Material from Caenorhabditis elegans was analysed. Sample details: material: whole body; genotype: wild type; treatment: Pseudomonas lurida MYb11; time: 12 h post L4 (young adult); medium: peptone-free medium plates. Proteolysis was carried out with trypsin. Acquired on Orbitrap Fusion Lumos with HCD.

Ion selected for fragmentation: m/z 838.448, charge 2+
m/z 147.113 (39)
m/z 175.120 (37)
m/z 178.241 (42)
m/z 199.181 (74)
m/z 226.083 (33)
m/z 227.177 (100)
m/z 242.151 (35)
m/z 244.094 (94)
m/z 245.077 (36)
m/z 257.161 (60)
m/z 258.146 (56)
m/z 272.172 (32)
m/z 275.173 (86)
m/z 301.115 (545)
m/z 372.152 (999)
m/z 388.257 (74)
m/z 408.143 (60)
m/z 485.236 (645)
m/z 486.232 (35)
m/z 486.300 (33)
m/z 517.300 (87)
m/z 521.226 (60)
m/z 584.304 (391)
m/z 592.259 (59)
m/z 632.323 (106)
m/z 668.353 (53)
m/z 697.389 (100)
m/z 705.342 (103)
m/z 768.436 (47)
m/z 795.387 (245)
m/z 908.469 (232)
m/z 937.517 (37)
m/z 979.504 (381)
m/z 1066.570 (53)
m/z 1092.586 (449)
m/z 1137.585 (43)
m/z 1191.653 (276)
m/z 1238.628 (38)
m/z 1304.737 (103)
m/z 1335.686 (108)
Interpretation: (fo)-GTGGALVLAIYDEIQK (confidence 90%)
Modified residues: formylation on the N-terminus | Formula: C75H122N18O25 | Bonds covered: 13 of 15 | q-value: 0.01
Fragment annotation:
y1	147.113
b3-H2O	226.083
internal-IQ	242.151
b3	244.094
internal-DE	245.077
y2-H2O	257.161
y2-NH3	258.146
y2	275.173
b4	301.115
b5	372.152
y3	388.257
internal-YDE	408.143
b6	485.236
y4	517.300
internal-IYDE	521.226
b7	584.304
y5	632.323
b8	697.389
b9	768.436
y6	795.387
y7	908.469
y8	979.504
y9	1092.586
y10	1191.653
y11	1304.737